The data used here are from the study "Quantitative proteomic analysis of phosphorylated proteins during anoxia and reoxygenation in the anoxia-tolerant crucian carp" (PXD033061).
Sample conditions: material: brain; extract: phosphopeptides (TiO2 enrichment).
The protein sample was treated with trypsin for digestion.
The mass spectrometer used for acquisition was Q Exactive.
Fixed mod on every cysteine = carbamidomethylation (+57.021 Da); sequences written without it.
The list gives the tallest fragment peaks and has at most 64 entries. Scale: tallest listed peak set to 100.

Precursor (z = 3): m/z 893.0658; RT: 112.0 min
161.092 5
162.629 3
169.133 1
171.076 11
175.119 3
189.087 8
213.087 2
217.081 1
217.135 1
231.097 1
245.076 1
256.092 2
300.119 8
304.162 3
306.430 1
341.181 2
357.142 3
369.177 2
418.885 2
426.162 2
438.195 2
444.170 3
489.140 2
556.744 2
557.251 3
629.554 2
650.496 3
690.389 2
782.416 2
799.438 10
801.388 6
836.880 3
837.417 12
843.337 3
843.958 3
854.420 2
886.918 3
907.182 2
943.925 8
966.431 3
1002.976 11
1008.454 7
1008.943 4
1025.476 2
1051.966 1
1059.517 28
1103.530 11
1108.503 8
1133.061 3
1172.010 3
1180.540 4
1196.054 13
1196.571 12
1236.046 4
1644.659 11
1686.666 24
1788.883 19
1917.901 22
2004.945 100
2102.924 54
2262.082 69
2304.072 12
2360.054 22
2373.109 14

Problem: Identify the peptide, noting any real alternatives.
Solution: STEGSISEDVFTESELS(ph)PIREER 90%

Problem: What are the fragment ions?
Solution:
* 161.09 = a2
* 171.08 = b2-H2O
* 175.12 = y1
* 189.09 = b2
* 213.09 = int. TE-H2O
* 217.08 = int. SE
* 231.10 = int. TE
* 245.08 = int. ED
* 300.12 = b3-H2O
* 304.16 = y2
* 357.14 = b4-H2O
* 444.17 = b5-H2O
* 557.25 = b6-H2O
* 782.42 = y6-NH3
* 799.44 = y6
* 836.88 = y13²⁺
* 837.42 = y14-H3PO4²⁺
* 943.93 = y15²⁺
* 966.43 = y7
* 1002.98 = y17-H3PO4²⁺
* 1008.45 = y16²⁺
* 1051.97 = y17²⁺
* 1059.52 = y18-H3PO4²⁺
* 1108.50 = y18²⁺
* 1172.01 = y20-NH3²⁺
* 1180.54 = y20²⁺
* 1196.05 = y21-H3PO4²⁺
* 1236.05 = y21-H2O²⁺
* 1788.88 = y15-H3PO4
* 1917.90 = y16-H3PO4
* 2004.95 = y17-H3PO4
* 2102.92 = y17
* 2262.08 = y20-H3PO4
* 2360.05 = y20

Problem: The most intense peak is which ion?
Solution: The ion at m/z 2004.945 is y17-H3PO4, corresponding to the last 17 residues (SEDVFTESELSPIREER), charge 1+ after loss of phosphoric acid.

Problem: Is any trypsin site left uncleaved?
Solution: Yes, 1; the enzyme did not cut after R20.

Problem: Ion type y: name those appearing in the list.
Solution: y1, y2, y6, y7, y13, y15, y16, y17, y18 and y20.

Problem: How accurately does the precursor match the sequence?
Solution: Theoretical m/z 893.0674; mass error -1.8 ppm.